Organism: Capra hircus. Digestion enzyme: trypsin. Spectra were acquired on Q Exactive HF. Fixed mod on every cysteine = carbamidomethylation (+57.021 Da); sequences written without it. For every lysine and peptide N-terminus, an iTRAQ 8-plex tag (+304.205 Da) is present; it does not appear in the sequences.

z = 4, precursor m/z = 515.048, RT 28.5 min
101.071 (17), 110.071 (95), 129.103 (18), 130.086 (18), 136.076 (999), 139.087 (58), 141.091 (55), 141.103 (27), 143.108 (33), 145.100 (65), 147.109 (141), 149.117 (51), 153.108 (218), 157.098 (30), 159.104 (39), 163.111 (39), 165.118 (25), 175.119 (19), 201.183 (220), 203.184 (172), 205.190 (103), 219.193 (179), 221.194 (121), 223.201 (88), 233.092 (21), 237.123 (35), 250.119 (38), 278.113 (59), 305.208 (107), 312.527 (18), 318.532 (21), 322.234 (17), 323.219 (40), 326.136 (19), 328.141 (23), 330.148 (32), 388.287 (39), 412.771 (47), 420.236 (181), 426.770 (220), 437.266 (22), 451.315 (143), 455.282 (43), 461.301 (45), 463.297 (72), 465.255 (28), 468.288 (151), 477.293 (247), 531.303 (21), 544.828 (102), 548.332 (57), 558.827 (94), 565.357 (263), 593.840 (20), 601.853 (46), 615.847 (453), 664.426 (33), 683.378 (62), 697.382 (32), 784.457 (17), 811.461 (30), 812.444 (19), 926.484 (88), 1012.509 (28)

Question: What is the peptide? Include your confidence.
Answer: DKTYNYVNK, near certain, 99%

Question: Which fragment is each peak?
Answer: 451.315 is y(1) | 565.357 is y(2) | 664.426 is y(3) | 420.236 is b(1) | 426.770 is b(2)^2 | 477.293 is b(3)^2 | 558.827 is b(4)^2 | 615.847 is b(5)^2 | 697.382 is b(6)^2 | 548.332 is y(2)-NH3 | 468.288 is b(3)-H2O^2 | 250.119 is YN-CO internal | 278.113 is YN internal | 811.461 is KTYN internal | 136.076 is immonium Y | 305.208 is tag ion

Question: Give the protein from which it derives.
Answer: NPC intracellular cholesterol transporter 2 (NPC2, A0A452F982), residues 104 to 112.

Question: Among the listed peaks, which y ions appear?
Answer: y1, y2 and y3.